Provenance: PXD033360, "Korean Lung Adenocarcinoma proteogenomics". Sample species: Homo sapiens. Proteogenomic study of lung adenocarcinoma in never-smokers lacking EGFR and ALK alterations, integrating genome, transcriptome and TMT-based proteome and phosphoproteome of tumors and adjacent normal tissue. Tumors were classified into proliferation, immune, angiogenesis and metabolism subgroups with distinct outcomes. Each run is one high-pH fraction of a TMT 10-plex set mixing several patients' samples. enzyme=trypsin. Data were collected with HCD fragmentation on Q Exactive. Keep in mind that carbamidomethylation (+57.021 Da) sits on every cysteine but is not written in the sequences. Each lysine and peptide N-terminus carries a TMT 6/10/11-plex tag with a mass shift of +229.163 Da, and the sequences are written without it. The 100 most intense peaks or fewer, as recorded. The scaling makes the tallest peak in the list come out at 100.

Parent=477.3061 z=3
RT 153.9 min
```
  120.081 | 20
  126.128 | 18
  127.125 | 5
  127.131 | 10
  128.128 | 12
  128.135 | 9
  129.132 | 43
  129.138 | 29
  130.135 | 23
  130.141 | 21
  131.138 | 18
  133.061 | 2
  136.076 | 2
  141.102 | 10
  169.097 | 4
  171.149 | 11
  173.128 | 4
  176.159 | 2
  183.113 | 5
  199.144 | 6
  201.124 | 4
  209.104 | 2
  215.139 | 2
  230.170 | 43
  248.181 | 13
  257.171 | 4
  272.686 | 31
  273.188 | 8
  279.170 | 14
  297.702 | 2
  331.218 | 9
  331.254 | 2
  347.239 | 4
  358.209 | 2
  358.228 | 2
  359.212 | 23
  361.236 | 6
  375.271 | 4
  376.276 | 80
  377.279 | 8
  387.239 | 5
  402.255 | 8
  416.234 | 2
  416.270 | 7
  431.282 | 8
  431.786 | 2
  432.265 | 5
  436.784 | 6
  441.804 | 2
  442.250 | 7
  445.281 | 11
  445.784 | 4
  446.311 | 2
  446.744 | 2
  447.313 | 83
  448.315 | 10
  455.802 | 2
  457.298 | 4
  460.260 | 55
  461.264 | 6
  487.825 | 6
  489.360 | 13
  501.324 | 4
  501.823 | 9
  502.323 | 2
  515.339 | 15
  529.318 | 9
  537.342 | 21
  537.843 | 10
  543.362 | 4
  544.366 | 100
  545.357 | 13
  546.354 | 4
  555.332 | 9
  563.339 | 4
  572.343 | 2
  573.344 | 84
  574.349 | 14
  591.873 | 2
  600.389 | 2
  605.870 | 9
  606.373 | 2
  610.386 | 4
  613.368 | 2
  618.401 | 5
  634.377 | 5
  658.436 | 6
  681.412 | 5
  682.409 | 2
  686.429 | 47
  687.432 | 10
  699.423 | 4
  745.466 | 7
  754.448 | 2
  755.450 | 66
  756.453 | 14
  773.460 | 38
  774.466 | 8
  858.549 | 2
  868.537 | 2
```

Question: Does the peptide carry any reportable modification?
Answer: No, none to report.

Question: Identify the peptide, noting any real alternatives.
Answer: ETLLSLPAK (0.99)

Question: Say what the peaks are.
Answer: reporter ion 126.13, reporter ion 127.13, reporter ion 127.13, reporter ion 128.13, reporter ion 128.14, reporter ion 129.13, reporter ion 129.14, reporter ion 130.14, reporter ion 130.14, reporter ion 131.14, internal PA-CO 141.10, internal PA 169.10, internal LS-CO 173.13, internal LS-H2O 183.11, internal LS 201.12, internal TL 215.14, cleaved tag 230.17, y3^2 272.69, y3^2 iso1 273.19, a1 331.22, b1 359.21, y1 376.28, y1 iso1 377.28, a2 432.27, b2-H2O 442.25, y2 447.31, y2 iso1 448.32, b2 460.26, b2 iso1 461.26, y3 544.37, b3-H2O 555.33, b3 573.34, b3 iso1 574.35, a4 658.44, b4 686.43, b4 iso1 687.43, a5 745.47, b5-H2O 755.45, b5-H2O iso1 756.45, b5 773.46, b5 iso1 774.47, b6-H2O 868.54

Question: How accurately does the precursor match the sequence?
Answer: Expected m/z 477.3059; deviation +0.5 ppm.

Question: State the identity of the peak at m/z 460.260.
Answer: That's b2 at m/z 460.260, in other words the first 2 residues (ET), charge 1+.

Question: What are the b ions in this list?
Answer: b1, b2, b3, b4 and b5.

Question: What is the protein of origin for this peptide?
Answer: Uncharacterized protein C6orf132 (C6orf132, Q5T0Z8), residues 513 to 521.